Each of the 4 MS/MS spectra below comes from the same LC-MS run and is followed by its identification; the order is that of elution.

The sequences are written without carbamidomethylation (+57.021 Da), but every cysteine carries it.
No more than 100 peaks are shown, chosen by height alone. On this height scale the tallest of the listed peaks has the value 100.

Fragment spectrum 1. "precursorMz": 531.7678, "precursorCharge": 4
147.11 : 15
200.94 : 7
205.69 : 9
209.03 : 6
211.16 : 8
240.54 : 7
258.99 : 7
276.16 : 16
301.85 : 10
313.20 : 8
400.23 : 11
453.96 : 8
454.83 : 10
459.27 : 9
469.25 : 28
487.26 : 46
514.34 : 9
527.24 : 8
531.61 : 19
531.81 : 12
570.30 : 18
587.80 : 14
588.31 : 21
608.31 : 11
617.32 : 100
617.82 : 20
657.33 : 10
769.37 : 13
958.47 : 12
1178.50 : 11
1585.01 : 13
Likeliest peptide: RVGSSTSTDPSTSKDTQIEK (confidence 90%)
Elemental formula: C85H146N26O37 | Calculated monoisotopic mass: 2123.0342 Da | Protein's organism: Sordaria macrospora | Order not fixed by the main ion series: R1-G3, S7-D9, P10-I18
Assigned peaks: 147.11: y1; 276.16: y2; 617.32: y11²⁺; 313.20: b3; 400.23: b4; 487.26: b5; 588.31: b6; 608.31: y11-H2O²⁺; 469.25: b5-H2O; 570.30: b6-H2O; 657.33: b7-H2O; 617.82: y11²⁺ iso1

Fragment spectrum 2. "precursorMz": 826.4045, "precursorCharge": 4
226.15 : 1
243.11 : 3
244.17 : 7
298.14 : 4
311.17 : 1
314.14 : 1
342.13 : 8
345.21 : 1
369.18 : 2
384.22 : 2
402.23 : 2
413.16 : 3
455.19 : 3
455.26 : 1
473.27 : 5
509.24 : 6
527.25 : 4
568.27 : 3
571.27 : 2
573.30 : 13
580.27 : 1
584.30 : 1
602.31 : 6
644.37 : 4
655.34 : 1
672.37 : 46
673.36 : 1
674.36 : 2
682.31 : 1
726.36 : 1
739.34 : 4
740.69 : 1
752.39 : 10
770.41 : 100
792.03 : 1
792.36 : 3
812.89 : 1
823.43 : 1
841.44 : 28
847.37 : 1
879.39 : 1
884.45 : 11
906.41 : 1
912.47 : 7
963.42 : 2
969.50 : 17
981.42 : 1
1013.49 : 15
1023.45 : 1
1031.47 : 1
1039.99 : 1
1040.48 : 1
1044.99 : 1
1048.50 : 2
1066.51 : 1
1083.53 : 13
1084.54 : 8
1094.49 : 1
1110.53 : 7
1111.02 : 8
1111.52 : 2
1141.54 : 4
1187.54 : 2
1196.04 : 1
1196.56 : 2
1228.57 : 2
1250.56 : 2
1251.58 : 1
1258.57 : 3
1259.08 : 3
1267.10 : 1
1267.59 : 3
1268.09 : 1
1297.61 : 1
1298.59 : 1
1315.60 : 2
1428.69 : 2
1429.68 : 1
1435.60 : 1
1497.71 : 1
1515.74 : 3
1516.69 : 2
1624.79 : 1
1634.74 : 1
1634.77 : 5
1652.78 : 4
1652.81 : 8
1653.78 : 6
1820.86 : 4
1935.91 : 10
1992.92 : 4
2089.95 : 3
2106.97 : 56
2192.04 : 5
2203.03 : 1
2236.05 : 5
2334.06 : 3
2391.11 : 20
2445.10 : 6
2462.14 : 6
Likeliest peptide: RSSLEVPDEAGSSLSHPADGNLNGAAPAEAGTPK (confidence 99%)
Elemental formula: C137H220N42O53 | Calculated monoisotopic mass: 3301.5811 Da | Protein's organism: Sordaria macrospora | Order not fixed by the main ion series: R1-E5, A10-G11, P17-A18, P33-K34
Assigned peaks: 244.17: y2; 345.21: y3; 402.23: y4; 473.27: y5; 602.31: y6; 673.36: y7; 770.41: y8; 841.44: y9; 912.47: y10; 969.50: y11; 1083.53: y12; 1267.59: y27²⁺; 573.30: b5; 672.37: b6; 884.45: b8; 1013.49: b9; 1141.54: b11; 571.27: b11²⁺; 1228.57: b12; 1315.60: b13; 1428.69: b14; 1515.74: b15; 1652.78: b16; 1820.86: b18; 1935.91: b19; 1992.92: b20; 2106.97: b21; 1110.53: b22²⁺; 740.69: b22³⁺; 2334.06: b23; 2391.11: b24; 1196.04: b24²⁺; 2462.14: b25; 1267.10: b26²⁺; 226.15: y2-H2O; 384.22: y4-H2O; 455.26: y5-H2O; 584.30: y6-H2O; 823.43: y9-H2O; 314.14: b3-NH3; 655.34: b6-NH3; 752.39: b7-NH3; 1066.51: b10-H2O; 1297.61: b13-H2O; 1298.59: b13-NH3; 1497.71: b15-H2O; 1634.77: b16-H2O; 2089.95: b21-NH3; 1044.99: b21-H2O²⁺; 2203.03: b22-NH3; 1187.54: b24-NH3²⁺; 2445.10: b25-NH3; 1258.57: b26-NH3²⁺; 644.37: a6; 1624.79: a16; 243.11: int(NGA); 298.14: int(PAE); 311.17: int(AAPA); 342.13: int(PDE); 369.18: int(APAE); 413.16: int(PDEA); 455.19: int(PADGN); 527.25: int(PAEAGT); 568.27: int(PADGNL); 1084.54: y12 iso1; 1111.02: b22²⁺ iso1; 1111.52: b22²⁺ iso2; 1259.08: b26-NH3²⁺ iso1; 1268.09: y27²⁺ iso1; 1653.78: b16 iso1

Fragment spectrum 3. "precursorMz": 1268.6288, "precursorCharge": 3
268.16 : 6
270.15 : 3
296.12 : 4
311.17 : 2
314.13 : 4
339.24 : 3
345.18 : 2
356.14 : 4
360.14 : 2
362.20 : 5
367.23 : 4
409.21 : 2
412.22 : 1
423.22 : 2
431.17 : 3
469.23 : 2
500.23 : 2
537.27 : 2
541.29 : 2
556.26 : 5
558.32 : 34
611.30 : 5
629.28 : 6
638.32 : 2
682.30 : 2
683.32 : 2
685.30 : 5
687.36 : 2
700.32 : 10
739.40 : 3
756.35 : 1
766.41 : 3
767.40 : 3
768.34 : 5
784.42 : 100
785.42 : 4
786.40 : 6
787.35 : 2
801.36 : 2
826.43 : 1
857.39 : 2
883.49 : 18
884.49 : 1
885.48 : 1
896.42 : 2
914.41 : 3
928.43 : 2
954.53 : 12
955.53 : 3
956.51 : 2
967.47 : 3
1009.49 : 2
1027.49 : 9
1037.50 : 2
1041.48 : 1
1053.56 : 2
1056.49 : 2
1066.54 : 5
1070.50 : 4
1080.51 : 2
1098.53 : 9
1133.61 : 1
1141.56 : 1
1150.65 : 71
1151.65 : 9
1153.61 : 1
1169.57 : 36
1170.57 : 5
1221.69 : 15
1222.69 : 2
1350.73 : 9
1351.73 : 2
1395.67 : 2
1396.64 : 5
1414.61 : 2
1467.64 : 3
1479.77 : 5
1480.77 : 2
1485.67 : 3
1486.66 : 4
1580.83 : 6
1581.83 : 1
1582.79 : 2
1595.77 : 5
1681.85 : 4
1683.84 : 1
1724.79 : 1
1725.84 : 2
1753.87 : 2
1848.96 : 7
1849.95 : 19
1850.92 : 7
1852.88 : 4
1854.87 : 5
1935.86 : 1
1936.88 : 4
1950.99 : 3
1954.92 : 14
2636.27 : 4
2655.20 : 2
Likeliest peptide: VDESKPEEIAAPESIEETPATTEEAPVAVPEPVNTK (confidence 99%)
Elemental formula: C164H263N39O64 | Calculated monoisotopic mass: 3802.8524 Da | Protein's organism: Sordaria macrospora | Order not fixed by the main ion series: D2-S4, K5-E8, P12-E13, S14-I15, P19-A20, P26-V27, P32-V33, N34-K36
Assigned peaks: 362.20: y3; 558.32: y5; 687.36: y6; 784.42: y7; 883.49: y8; 954.53: y9; 1150.65: y11; 1221.69: y12; 1350.73: y13; 1479.77: y14; 1580.83: y15; 1681.85: y16; 1849.95: y18; 1950.99: y19; 1852.88: y35²⁺; 431.17: b4; 914.41: b8; 1027.49: b9; 1098.53: b10; 1169.57: b11; 1395.67: b13; 1595.77: b15; 1724.79: b16; 1954.92: b18; 345.18: y3-NH3; 541.29: y5-NH3; 766.41: y7-H2O; 767.40: y7-NH3; 1133.61: y11-NH3; 967.47: y19-NH3²⁺; 638.32: b6-H2O; 768.34: b7-NH3; 896.42: b8-H2O; 1009.49: b9-H2O; 1080.51: b10-H2O; 1936.88: b18-H2O; 270.15: int(TPA); 296.12: int(PES-H2O); 311.17: int(PVN); 314.13: int(PES); 356.14: int(PEE); 360.14: int(EET); 367.23: int(PVAV); 412.22: int(PVNT); 423.22: int(VPEP); 469.23: int(PEEI); 500.23: int(PATTE); 537.27: int(PEPVN); 556.26: int(PESIE); 629.28: int(PATTEE); 685.30: int(PESIEE); 785.42: y7 iso1; 884.49: y8 iso1; 955.53: y9 iso1; 1151.65: y11 iso1; 1170.57: b11 iso1; 1222.69: y12 iso1; 1351.73: y13 iso1; 1480.77: y14 iso1; 1581.83: y15 iso1

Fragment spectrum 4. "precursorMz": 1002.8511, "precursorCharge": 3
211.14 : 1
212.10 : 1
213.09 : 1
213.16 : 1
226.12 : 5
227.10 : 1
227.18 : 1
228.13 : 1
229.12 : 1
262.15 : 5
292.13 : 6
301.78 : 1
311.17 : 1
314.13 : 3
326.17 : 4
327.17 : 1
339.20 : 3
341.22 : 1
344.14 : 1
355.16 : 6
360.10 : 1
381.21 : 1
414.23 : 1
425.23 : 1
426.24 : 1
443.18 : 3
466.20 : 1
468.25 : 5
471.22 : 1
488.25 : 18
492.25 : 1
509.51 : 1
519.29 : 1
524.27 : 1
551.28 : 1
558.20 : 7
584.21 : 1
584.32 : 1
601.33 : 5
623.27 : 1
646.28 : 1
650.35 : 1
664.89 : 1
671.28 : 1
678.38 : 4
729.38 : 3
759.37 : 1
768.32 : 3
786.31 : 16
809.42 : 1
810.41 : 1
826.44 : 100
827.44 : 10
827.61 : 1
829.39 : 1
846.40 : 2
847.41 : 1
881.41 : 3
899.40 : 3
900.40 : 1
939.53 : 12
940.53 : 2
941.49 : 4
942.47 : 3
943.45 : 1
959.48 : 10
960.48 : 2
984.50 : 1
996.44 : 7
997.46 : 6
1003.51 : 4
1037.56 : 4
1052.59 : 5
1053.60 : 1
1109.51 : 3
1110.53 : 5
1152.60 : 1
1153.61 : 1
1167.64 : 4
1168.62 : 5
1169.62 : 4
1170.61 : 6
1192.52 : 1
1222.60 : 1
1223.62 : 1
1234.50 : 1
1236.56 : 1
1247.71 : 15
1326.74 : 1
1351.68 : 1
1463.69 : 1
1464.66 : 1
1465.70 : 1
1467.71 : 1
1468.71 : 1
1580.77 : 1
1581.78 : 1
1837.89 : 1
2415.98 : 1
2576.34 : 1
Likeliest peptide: TVYQPEQLPLPTDEDLDLLPQLPESR (confidence 90%)
Elemental formula: C134H212N32O46 | Calculated monoisotopic mass: 3005.5233 Da | Protein's organism: Sordaria macrospora | Order not fixed by the main ion series: T1-Q4, P5-Q7, P9-L10, P11-L16, P23-E24, S25-R26
Assigned peaks: 262.15: y2; 488.25: y4; 601.33: y5; 729.38: y6; 826.44: y7; 939.53: y8; 1052.59: y9; 1167.64: y10; 584.32: y10²⁺; 1837.89: y16; 492.25: b4; 846.40: b7; 959.48: b8; 471.22: y4-NH3; 809.42: y7-NH3; 942.47: b8-NH3; 1152.60: b10-NH3; 1465.70: b13-NH3; 211.14: int(LP); 226.12: int(QP); 227.10: int(PE); 227.18: int(LL); 229.12: int(DL); 292.13: int(YQ); 314.13: int(PTD); 339.20: int(QLP); 344.14: int(DLD); 355.16: int(QPE); 360.10: int(DED); 443.18: int(PTDE); 468.25: int(PEQL); 558.20: int(PTDED); 678.38: int(PEQLPL); 827.44: y7 iso1; 940.53: y8 iso1; 960.48: b8 iso1; 1053.60: y9 iso1

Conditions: The sample under study is from Sordaria macrospora. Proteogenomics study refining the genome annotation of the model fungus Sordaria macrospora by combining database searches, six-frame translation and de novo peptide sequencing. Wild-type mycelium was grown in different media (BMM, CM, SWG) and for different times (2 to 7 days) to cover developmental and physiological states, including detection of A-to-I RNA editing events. Experimental condition: strain: R19027 (wild type); genotype: wild type; genome: PRJNA391581; material: mycelium; time: 7 days; medium: BMM liquid medium; method: trypsin digestion, pH 8. Enzyme: trypsin.